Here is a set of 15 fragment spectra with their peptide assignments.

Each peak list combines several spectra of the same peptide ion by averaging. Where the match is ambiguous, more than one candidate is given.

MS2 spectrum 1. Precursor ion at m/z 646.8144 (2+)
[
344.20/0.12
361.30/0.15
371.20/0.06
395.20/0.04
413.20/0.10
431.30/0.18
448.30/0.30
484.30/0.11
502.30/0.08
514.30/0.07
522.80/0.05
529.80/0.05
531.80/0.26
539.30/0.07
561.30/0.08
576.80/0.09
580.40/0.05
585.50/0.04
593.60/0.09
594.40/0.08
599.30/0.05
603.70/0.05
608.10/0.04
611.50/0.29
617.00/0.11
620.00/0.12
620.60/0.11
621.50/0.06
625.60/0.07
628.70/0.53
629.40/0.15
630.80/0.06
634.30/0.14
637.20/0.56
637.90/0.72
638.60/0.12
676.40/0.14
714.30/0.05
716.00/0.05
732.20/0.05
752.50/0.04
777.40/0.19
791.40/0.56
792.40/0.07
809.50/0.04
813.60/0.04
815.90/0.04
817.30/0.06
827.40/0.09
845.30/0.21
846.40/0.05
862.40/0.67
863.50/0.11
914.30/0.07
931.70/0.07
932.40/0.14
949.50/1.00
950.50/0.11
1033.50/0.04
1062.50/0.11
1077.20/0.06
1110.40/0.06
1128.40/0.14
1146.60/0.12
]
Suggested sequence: DDLSADDLSTIK (confident, 99%)
Modified residues: none | Species: Schizosaccharomyces pombe | Order not shown by the fragments: none
What each peak is:
y3: 361.30
y4: 448.30
y5: 561.30
y6: 676.40
y7: 791.40
y8: 862.40
y9: 949.50
y10: 1062.50
y10^2+: 531.80
b3: 344.20
b5: 502.30
b7: 732.20
b8: 845.30
b9: 932.40
b10: 1033.50
b11: 1146.60
b4-18: 413.20
b5-18: 484.30
b6-18: 599.30
b7-18: 714.30
b8-18: 827.40
b9-18: 914.30
y4-17 or b4: 431.30
precursor-18^2+: 637.90
y7 isotope: 792.40
b8 isotope: 846.40
y8 isotope: 863.50
y9 isotope: 950.50

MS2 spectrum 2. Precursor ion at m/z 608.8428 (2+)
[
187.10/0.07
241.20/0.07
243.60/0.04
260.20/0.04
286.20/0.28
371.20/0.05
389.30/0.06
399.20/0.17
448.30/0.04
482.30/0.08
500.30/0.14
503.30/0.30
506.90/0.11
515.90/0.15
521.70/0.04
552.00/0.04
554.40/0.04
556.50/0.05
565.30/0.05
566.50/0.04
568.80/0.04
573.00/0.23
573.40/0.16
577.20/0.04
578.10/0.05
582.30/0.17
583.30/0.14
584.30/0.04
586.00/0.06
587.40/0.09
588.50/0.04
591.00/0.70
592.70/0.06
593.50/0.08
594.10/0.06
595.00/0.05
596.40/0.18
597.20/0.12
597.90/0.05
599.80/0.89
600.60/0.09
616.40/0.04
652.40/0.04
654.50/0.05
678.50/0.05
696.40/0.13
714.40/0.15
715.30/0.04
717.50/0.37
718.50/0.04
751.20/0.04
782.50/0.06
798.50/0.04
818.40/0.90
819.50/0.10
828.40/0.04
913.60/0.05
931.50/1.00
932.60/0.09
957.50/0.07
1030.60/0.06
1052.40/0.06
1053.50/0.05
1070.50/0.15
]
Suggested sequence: DAVLTTLNELK (confident, 99%)
Modified residues: none | Species: Schizosaccharomyces pombe | Order not shown by the fragments: D1-A2
What each peak is:
y2: 260.20
y3: 389.30
y4: 503.30
y5: 616.40
y6: 717.50
y7: 818.40
y8: 931.50
y9: 1030.60
y9^2+: 515.90
b2: 187.10
b3: 286.20
b4: 399.20
b5: 500.30
b7: 714.40
b8: 828.40
b9: 957.50
b10: 1070.50
y8-18: 913.60
y9-18^2+: 506.90
b5-18: 482.30
b7-18: 696.40
precursor-18^2+: 599.80
b7 isotope: 715.30
y6 isotope: 718.50
y7 isotope: 819.50
y8 isotope: 932.60

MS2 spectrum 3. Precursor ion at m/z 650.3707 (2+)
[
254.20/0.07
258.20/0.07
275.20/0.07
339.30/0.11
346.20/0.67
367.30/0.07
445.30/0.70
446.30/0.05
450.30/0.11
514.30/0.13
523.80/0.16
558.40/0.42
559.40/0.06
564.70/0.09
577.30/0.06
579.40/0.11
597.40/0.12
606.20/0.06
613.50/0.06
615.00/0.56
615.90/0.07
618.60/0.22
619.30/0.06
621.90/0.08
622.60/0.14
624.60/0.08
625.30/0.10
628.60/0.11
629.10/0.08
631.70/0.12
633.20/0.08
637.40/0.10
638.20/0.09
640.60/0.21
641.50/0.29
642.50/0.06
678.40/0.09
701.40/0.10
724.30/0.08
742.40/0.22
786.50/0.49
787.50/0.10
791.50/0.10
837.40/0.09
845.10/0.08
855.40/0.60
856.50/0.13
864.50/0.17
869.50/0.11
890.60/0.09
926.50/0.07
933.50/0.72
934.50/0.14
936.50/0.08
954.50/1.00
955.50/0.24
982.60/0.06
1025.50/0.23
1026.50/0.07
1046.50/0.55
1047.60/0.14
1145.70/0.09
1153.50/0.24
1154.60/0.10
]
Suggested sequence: GPVLM[Oxidation]EVLVAQK (confident, 99%)
Modified residues: oxidation on M5 | Species: Schizosaccharomyces pombe | Order not shown by the fragments: E6-V7
What each peak is:
y2: 275.20
y3: 346.20
y4: 445.30
y5: 558.40
y7: 786.50
y8: 933.50
y9: 1046.50
y9^2+: 523.80
y10: 1145.70
y11^2+: 621.90
b3: 254.20
b4: 367.30
b5: 514.30
b7: 742.40
b8: 855.40
b9: 954.50
b10: 1025.50
b11: 1153.50
y2-17: 258.20
b6-18: 625.30
b7-18: 724.30
b8-18: 837.40
b9-18: 936.50
a4: 339.30
a9: 926.50
precursor-18^2+: 641.50
y4 isotope: 446.30
y5 isotope: 559.40
y7 isotope: 787.50
b8 isotope: 856.50
y8 isotope: 934.50
b9 isotope: 955.50
b10 isotope: 1026.50
y9 isotope: 1047.60
b11 isotope: 1154.60

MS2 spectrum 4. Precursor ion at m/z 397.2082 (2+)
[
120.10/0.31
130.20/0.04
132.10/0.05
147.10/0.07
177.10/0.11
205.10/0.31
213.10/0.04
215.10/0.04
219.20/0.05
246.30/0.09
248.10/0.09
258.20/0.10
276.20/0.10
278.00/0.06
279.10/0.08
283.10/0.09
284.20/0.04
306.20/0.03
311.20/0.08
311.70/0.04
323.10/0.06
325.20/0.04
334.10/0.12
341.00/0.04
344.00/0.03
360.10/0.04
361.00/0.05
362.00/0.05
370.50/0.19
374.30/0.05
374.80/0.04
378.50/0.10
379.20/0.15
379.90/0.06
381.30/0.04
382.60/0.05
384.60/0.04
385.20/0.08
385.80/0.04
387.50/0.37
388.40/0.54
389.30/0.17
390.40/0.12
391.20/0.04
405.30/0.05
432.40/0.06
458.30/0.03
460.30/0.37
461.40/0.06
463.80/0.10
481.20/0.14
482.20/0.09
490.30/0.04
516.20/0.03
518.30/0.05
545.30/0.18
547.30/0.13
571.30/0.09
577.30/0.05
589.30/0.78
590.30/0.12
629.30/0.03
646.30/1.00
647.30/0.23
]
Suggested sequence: FGEAIEK (confident, 99%)
Modified residues: none | Species: Schizosaccharomyces pombe | Order not shown by the fragments: none
What each peak is:
y1: 147.10
y2: 276.20
y4: 460.30
y5: 589.30
y6: 646.30
b2: 205.10
b3: 334.10
b4: 405.30
b5: 518.30
y2-18: 258.20
y5-18: 571.30
a2: 177.10
a3: 306.20
a5: 490.30
precursor-18^2+: 388.40
y4 isotope: 461.40
y5 isotope: 590.30

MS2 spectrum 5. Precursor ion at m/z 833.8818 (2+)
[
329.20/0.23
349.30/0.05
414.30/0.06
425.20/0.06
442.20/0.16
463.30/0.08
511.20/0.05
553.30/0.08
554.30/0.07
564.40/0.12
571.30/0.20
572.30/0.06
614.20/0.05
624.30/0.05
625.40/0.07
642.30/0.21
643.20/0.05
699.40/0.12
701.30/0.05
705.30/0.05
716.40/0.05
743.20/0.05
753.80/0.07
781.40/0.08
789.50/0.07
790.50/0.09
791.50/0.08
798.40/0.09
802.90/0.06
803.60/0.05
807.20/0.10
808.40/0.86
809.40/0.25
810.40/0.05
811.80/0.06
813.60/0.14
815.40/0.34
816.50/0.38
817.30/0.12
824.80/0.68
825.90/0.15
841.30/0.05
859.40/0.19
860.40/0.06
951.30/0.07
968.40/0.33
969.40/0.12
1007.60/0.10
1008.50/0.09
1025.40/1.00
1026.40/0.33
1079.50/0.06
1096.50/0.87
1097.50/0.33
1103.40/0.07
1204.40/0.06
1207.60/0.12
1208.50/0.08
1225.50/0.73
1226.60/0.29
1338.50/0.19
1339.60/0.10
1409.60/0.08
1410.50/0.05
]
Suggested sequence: C[Carbamidomethyl]PALEAGC[Carbamidomethyl]PFTNTTK (confident, 99%)
Modified residues: carbamidomethylation on C1 and carbamidomethylation on C8 | Species: Schizosaccharomyces pombe | Order not shown by the fragments: P9-F10, T13-K15
What each peak is:
y3: 349.30
y4: 463.30
y5: 564.40
y7: 808.40
y8: 968.40
y9: 1025.40
y10: 1096.50
y11: 1225.50
y12: 1338.50
y13: 1409.60
y13^2+: 705.30
y14^2+: 753.80
b3: 329.20
b4: 442.20
b5: 571.30
b6: 642.30
b7: 699.40
b8: 859.40
b10: 1103.40
b11: 1204.40
y7-18: 790.50
y8-17: 951.30
y9-18: 1007.60
y10-17: 1079.50
y11-18: 1207.60
b4-17: 425.20
b5-18: 553.30
b6-18: 624.30
b8-18: 841.30
a4: 414.30
a6: 614.20
precursor-18^2+: 824.80
b5 isotope: 572.30
b6 isotope: 643.20
y7 isotope: 809.40
b8 isotope: 860.40
y8 isotope: 969.40
y9 isotope: 1026.40
y10 isotope: 1097.50
y11-18 isotope: 1208.50
y11 isotope: 1226.60
y12 isotope: 1339.60
y13 isotope: 1410.50

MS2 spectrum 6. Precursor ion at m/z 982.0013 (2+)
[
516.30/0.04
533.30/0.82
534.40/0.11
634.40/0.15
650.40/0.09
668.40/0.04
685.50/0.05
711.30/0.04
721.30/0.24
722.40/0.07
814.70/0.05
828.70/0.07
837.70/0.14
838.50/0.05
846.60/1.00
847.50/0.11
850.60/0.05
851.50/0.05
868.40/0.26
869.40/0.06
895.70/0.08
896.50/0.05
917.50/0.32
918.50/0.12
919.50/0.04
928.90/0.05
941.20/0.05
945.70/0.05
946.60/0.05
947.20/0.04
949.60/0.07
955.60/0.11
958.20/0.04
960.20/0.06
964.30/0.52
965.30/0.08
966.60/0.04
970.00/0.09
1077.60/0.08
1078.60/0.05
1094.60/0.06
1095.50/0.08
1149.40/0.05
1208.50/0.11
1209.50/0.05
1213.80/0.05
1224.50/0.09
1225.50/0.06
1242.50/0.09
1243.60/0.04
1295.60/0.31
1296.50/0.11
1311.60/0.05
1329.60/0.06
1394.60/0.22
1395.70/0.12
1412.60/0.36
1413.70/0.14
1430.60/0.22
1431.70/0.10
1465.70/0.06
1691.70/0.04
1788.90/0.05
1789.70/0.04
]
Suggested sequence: ATVPEAVSNIIM[Oxidation]STPFNR (confident, 99%)
Modified residues: oxidation on M12 | Species: Schizosaccharomyces pombe | Order not shown by the fragments: A1-V3, P4-E5, P15-N17
What each peak is:
y4: 533.30
y5: 634.40
y6: 721.30
y7: 868.40
y9: 1094.60
y10: 1208.50
y11: 1295.60
y12: 1394.60
y13: 1465.70
y15: 1691.70
y15^2+: 846.60
b7: 668.40
b11: 1095.50
b12: 1242.50
b13: 1329.60
b14: 1430.60
b17: 1788.90
y4-17: 516.30
b7-18: 650.40
b12-18: 1224.50
b13-18: 1311.60
b14-18: 1412.60
y8-17 or b10-18: 964.30
b11-18 or y9-17: 1077.60
y4 isotope: 534.40
y6 isotope: 722.40
y10 isotope: 1209.50
b12 isotope: 1243.60
y11 isotope: 1296.50
y12 isotope: 1395.70
b14 isotope: 1431.70

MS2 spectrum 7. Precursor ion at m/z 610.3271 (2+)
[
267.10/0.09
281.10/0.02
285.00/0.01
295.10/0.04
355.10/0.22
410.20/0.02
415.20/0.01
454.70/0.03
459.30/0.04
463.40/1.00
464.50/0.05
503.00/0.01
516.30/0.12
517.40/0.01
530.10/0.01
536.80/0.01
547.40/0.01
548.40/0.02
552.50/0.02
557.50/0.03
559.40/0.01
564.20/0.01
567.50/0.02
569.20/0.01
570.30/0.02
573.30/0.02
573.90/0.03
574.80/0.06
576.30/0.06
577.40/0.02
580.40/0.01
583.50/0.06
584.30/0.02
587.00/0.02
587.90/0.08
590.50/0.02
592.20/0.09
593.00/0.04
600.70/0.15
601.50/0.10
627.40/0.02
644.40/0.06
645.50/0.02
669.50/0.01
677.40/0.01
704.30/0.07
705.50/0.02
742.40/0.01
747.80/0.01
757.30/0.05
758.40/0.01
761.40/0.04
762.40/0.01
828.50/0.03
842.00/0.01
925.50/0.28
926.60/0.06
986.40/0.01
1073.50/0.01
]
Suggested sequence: FFPALQGPQSK (confident, 99%)
Modified residues: none | Species: Schizosaccharomyces pombe | Order not shown by the fragments: P8-K11
What each peak is:
y4: 459.30
y5: 516.30
y6: 644.40
y7: 757.30
y8: 828.50
y9: 925.50
y9^2+: 463.40
b2: 295.10
b5: 576.30
b6: 704.30
b7: 761.40
a2: 267.10
y5 isotope: 517.40
b5 isotope: 577.40
y6 isotope: 645.50
y7 isotope: 758.40
b7 isotope: 762.40
y9 isotope: 926.60

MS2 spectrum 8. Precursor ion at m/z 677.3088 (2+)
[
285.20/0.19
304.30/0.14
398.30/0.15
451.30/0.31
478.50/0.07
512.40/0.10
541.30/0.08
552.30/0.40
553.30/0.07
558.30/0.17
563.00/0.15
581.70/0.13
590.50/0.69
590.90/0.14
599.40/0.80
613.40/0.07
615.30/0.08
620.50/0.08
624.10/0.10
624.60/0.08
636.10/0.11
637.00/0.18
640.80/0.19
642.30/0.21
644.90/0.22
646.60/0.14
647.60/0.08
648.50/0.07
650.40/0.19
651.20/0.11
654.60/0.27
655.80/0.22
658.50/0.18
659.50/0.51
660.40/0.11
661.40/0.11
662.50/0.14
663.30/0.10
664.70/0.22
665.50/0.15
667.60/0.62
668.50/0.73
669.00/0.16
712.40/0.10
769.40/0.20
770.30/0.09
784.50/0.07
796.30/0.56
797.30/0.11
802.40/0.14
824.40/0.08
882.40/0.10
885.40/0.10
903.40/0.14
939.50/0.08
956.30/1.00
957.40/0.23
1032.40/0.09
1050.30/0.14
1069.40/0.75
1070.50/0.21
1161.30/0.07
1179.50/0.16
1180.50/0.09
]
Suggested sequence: GVQLC[Carbamidomethyl]DETFER (confident, 99%)
Modified residues: carbamidomethylation on C5 | Species: Schizosaccharomyces pombe | Order not shown by the fragments: G1-V2, D6-E7
What each peak is:
y2: 304.30
y3: 451.30
y4: 552.30
y6: 796.30
y7: 956.30
y8: 1069.40
y9^2+: 599.40
b3: 285.20
b4: 398.30
b5: 558.30
b7: 802.40
b8: 903.40
b9: 1050.30
b10: 1179.50
y7-17: 939.50
b5-17: 541.30
b7-18: 784.50
b8-18: 885.40
b9-18: 1032.40
b10-18: 1161.30
precursor-18^2+: 668.50
y4 isotope: 553.30
y6 isotope: 797.30
y7 isotope: 957.40
y8 isotope: 1070.50
b10 isotope: 1180.50

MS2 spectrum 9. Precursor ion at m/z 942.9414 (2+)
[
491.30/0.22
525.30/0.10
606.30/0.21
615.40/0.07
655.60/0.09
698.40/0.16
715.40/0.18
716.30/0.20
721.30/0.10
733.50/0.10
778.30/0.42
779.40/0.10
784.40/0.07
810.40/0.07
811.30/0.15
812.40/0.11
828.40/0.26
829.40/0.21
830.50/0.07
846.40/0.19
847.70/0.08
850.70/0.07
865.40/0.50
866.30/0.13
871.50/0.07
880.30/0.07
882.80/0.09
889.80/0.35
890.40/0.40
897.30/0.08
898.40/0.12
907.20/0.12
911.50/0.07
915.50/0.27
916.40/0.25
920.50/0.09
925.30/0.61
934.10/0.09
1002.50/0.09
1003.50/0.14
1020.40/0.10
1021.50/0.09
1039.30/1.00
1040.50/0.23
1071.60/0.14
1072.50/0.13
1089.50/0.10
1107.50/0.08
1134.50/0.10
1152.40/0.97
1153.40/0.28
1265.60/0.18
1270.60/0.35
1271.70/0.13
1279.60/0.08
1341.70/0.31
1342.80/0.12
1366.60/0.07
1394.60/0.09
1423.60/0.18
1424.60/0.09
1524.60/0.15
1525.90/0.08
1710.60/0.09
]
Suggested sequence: FNVTGTILSSSGDDGC[Carbamidomethyl]VR (confident, 99%)
Modified residues: carbamidomethylation on C16 | Species: Schizosaccharomyces pombe | Order not shown by the fragments: F1-V3, G5-T6, G15-V17
What each peak is:
y4: 491.30
y5: 606.30
y6: 721.30
y7: 778.30
y8: 865.40
y10: 1039.30
y11: 1152.40
y12: 1265.60
y14: 1423.60
y15: 1524.60
b7: 733.50
b8: 846.40
b10: 1020.40
b11: 1107.50
b13: 1279.60
b14: 1394.60
b17: 1710.60
y11-18: 1134.50
b7-18: 715.40
b7-17: 716.30
b8-18: 828.40
b9-18: 915.50
b10-18: 1002.50
b10-17: 1003.50
b11-18: 1089.50
precursor-18^2+: 934.10
y7 isotope: 779.40
y8 isotope: 866.30
y10 isotope: 1040.50
y11 isotope: 1153.40
y14 isotope: 1424.60

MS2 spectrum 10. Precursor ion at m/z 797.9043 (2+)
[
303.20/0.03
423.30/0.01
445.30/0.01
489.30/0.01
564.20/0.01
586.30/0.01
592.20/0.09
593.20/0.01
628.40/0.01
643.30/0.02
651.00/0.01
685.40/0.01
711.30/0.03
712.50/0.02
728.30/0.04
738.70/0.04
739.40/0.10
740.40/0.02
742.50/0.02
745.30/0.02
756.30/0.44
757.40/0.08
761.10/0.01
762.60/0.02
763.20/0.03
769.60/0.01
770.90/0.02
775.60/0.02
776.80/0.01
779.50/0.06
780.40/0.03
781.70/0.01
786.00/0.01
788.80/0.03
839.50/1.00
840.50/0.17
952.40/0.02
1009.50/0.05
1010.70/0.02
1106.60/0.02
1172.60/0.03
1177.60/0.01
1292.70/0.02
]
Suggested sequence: FFQYGIPGPVADQR (confident, 99%)
Modified residues: none | Species: Schizosaccharomyces pombe | Order not shown by the fragments: F1-Q3, P7-G8, P9-V10, A11-D12, Q13-R14
What each peak is:
y2: 303.20
y4: 489.30
y6: 685.40
y8: 839.50
y9: 952.40
y10: 1009.50
y11: 1172.60
b5: 643.30
b6: 756.30
b10: 1106.60
b12: 1292.70
b6-17: 739.40
a6: 728.30
precursor-18^2+: 788.80
b6-17 isotope: 740.40
b6 isotope: 757.40
y8 isotope: 840.50

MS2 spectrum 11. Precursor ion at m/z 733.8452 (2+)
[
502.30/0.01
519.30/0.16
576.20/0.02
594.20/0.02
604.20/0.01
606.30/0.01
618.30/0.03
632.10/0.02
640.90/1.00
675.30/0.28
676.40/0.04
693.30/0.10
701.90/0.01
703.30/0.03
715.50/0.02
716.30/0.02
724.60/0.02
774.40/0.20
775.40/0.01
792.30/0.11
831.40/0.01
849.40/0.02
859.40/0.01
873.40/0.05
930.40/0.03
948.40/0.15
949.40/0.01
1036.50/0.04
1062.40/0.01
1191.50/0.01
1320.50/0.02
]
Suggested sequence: DAPM[Oxidation]YVVGVNEEK (confident, 99%)
Modified residues: oxidation on M4 | Species: Schizosaccharomyces pombe | Order not shown by the fragments: D1-A2, P3-M4, N10-E11
What each peak is:
y4: 519.30
y5: 618.30
y6: 675.30
y7: 774.40
y8: 873.40
y9: 1036.50
y11^2+: 640.90
b5: 594.20
b6: 693.30
b7: 792.30
b8: 849.40
b9: 948.40
b11: 1191.50
b12: 1320.50
b5-18: 576.20
b9-18: 930.40
y7 isotope: 775.40
b9 isotope: 949.40

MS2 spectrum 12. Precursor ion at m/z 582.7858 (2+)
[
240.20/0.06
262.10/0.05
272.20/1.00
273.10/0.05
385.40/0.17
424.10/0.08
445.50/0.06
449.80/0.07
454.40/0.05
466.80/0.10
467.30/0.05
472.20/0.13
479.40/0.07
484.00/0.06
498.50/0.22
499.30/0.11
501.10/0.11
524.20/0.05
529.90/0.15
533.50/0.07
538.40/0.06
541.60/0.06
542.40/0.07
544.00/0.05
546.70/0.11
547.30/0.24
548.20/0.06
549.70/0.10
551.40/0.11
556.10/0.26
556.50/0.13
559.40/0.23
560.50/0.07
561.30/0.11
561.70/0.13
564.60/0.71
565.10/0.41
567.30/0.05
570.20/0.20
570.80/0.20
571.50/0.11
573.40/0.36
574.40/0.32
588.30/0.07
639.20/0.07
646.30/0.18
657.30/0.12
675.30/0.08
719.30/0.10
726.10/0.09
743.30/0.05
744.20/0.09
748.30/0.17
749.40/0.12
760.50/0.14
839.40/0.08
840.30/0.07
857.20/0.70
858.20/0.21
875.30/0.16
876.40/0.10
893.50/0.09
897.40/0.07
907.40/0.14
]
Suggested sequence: EQFNSSSIPR (confident, 99%)
Modified residues: none | Species: Schizosaccharomyces pombe | Order not shown by the fragments: E1-Q2, P9-R10
What each peak is:
y2: 272.20
y3: 385.40
y4: 472.20
y5: 559.40
y6: 646.30
y7: 760.50
y8: 907.40
b8: 893.50
y5-17: 542.40
y7-17: 743.30
b2-18: 240.20
b4-18: 501.10
b5-18: 588.30
b6-18: 675.30
b8-18: 875.30
precursor-18^2+: 573.40
y5 isotope: 560.50

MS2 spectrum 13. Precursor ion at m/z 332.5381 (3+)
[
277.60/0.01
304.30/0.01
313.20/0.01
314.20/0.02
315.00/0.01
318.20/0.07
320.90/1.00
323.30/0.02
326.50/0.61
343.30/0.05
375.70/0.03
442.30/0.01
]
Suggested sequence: ARPQTVVPK (fairly confident, 90%)
Modified residues: none | Species: Schizosaccharomyces pombe | Order not shown by the fragments: A1-V6, V7-K9
What each peak is:
y3: 343.30
y7-18^2+: 375.70
b6-18^2+: 318.20
precursor-18^3+: 326.50

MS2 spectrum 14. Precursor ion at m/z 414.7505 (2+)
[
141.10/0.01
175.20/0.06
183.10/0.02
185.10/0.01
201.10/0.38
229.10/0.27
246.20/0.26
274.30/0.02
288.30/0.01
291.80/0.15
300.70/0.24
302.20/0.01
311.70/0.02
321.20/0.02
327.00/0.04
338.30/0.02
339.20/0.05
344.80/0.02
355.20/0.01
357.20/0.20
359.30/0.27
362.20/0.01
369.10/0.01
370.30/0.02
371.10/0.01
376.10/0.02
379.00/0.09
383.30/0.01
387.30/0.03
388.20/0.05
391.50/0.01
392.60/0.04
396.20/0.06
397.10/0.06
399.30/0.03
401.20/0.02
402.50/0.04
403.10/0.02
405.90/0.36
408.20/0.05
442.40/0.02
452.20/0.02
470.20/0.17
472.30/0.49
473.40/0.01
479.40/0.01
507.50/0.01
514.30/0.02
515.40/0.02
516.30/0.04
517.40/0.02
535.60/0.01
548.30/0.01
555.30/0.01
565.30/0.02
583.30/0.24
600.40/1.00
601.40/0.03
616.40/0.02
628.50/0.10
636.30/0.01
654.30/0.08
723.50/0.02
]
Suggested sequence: DIQLLAR (confident, 98%)
Modified residues: none | Species: Schizosaccharomyces pombe | Order not shown by the fragments: D1-I2
What each peak is:
y1: 175.20
y2: 246.20
y3: 359.30
y4: 472.30
y5: 600.40
y5^2+: 300.70
b2: 229.10
b3: 357.20
b4: 470.20
b5: 583.30
b6: 654.30
b3-18: 339.20
b4-18: 452.20
b5-18: 565.30
a2: 201.10
precursor-18^2+: 405.90
y4 isotope: 473.40
y5 isotope: 601.40

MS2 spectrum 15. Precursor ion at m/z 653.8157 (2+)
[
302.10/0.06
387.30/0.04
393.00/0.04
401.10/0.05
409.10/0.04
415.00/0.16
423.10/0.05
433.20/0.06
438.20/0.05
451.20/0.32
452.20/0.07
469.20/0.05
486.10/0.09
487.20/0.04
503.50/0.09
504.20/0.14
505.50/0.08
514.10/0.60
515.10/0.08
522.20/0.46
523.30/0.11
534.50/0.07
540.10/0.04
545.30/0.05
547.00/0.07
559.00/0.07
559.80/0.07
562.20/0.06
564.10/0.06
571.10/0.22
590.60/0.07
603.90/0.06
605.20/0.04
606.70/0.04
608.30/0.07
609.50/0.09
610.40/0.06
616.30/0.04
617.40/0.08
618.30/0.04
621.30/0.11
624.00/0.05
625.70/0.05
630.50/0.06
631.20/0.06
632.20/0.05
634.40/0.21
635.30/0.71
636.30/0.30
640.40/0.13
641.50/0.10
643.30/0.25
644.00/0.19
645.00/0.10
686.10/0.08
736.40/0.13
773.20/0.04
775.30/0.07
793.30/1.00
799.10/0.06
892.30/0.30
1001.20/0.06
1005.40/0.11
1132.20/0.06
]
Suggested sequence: GMILVGDSNNMR (confident, 99%)
Modified residues: none | Species: Schizosaccharomyces pombe | Order not shown by the fragments: G1-I3, N9-R12
What each peak is:
y5: 621.30
y6: 736.40
y7: 793.30
y8: 892.30
y9: 1005.40
y9^2+: 503.50
b3: 302.10
b4: 415.00
b5: 514.10
b6: 571.10
b8: 773.20
y7-18: 775.30
a4: 387.30
a5: 486.10
b5 isotope: 515.10

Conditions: Material from Schizosaccharomyces pombe was analysed. Peptides were fragmented with CID. MS2 resolution: low (0.5 m/z tolerance).